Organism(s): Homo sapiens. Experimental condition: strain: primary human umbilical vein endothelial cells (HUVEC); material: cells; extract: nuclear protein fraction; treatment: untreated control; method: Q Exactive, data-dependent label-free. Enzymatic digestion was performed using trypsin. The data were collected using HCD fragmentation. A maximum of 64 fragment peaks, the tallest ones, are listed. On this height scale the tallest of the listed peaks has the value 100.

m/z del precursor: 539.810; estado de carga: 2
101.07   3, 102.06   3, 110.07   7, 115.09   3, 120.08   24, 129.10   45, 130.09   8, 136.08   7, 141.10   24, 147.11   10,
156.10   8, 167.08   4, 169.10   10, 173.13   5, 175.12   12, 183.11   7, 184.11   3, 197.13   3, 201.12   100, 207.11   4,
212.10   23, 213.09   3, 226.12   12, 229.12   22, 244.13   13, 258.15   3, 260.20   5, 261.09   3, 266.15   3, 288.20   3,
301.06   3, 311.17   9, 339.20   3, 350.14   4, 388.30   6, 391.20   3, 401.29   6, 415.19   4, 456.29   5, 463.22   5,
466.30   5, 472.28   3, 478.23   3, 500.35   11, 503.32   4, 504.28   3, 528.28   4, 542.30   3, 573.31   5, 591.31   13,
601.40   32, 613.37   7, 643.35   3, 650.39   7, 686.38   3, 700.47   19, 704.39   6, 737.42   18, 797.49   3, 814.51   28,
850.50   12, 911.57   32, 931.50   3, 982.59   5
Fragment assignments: 147.11 = y1 +K, 260.20 = y2 +I, 388.30 = y3 +K, 503.32 = y4 +D, 650.39 = y5 +F, 737.42 = y6 +S, 850.50 = y7 +L, 229.12 = b2 +DI, 129.10 = y1-H2O, 130.09 = y1-NH3, 201.12 = a2, 350.14 = internal SFD, 391.20 = internal FDK, 463.22 = internal LSFD, 478.23 = internal SFDK, 504.28 = internal FDKI, 120.08 = immonium F
Suggested sequence: DILSFDKIK (90%)
Modified residues: none
Bond coverage: 7 of 8
Measured neutral mass: 1077.605 Da
Residues whose order the peaks leave open: D1-I2
Looks chimeric with: PAPNVTVLLR, charge 2, m/z 540.33; its peaks: 169.10 = b2, 175.12 = y1, 266.15 = b3, 288.20 = y2, 401.29 = y3, 500.35 = y4, 601.40 = y5, 700.47 = y6, 814.51 = y7, 911.57 = y8